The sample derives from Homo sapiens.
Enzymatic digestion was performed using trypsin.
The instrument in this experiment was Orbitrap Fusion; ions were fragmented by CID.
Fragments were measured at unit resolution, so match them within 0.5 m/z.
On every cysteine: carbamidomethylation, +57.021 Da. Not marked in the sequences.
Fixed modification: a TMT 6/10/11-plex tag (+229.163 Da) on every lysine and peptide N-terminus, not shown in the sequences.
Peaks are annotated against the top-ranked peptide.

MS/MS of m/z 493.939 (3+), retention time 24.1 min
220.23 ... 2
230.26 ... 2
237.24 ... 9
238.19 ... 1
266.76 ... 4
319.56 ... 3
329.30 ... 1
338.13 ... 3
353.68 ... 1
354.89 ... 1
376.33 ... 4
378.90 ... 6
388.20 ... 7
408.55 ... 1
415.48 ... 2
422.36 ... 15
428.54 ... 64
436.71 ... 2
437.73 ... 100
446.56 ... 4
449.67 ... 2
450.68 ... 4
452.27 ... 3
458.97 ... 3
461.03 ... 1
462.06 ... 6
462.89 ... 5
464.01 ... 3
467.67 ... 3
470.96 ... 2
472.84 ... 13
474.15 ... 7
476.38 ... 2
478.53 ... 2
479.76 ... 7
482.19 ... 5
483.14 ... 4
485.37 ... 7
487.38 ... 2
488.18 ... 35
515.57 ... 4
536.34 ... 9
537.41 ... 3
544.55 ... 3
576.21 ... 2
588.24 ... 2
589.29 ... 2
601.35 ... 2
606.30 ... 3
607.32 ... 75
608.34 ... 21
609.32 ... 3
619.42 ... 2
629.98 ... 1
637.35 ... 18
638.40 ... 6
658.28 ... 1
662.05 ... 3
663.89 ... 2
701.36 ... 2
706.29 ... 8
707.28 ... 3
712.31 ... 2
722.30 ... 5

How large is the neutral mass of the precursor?
By the relation M = (m/z − 1.00728) × 3, M is 1478.795 Da.

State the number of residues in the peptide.
The peptide has 8 residues.

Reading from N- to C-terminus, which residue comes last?
Lysine (K).

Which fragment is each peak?
437.73  y5^2
607.32  b3
488.18  p-H2O^3
608.34  b3 isotope
637.35  y3
422.36  b5^2
472.84  b6^2
536.34  y2
638.40  y3 isotope
376.33  y1
537.41  y2 isotope
589.29  b3-H2O

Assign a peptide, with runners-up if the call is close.
VYDVHTCK
Estimated probability: 0.99
Lower-ranked matches: nothing close

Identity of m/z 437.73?
The peak at m/z 437.73 comes from y5^2, that is, the last 5 residues (VHTCK), charge 2+.

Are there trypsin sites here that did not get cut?
Missed sites: 0.

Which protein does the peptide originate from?
Protein Wnt-3a (WNT3A, P56704), residues 345 to 352.

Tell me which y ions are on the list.
y1, y2, y3 and y5.